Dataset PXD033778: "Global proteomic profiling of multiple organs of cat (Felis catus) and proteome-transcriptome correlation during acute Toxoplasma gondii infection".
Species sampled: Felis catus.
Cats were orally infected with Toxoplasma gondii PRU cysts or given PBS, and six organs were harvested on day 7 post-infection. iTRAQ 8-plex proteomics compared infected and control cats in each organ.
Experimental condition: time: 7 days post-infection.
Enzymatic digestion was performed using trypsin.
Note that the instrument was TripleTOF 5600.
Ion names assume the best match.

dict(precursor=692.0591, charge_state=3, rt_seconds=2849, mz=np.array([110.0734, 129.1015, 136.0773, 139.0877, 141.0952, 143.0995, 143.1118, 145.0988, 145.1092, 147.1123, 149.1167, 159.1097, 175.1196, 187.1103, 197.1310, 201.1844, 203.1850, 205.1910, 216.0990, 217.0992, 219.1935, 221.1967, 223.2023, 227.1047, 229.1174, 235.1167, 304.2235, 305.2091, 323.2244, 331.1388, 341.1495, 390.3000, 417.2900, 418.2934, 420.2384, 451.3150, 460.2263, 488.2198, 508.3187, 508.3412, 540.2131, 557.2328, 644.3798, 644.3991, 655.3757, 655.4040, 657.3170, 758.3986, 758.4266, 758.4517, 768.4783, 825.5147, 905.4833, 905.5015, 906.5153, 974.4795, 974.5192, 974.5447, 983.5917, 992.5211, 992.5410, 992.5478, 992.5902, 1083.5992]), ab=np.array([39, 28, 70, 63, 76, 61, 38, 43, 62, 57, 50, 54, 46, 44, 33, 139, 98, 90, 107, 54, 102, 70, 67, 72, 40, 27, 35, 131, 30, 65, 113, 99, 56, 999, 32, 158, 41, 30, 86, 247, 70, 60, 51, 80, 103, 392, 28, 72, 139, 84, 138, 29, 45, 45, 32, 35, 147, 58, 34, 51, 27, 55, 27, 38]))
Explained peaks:
418.2934  b1
655.4040  y3
508.3412  y2
451.3150  y1
974.5192  b6-18
758.4266  b4
768.4783  y4
305.2091  whole tag
216.0990  internal SQ
390.3000  a1
644.3991  b3
905.5015  b5
983.5917  y6
992.5410  b6
Peptide: [+304.2054]-LPENFSVSQIFGK[+304.2054] (near certain, 99%)
PTMs: an iTRAQ 8-plex tag on the N-terminus and an iTRAQ 8-plex tag on K13
Calculated mass: 2073.1720 Da
Error: -8.0 ppm
Bonds covered: 10 of 12
Protein match: AB hydrolase-1 domain-containing protein (EPHX2, A0ABI7ZL20)
Residues the ladder does not order: P2-E3, S8-Q9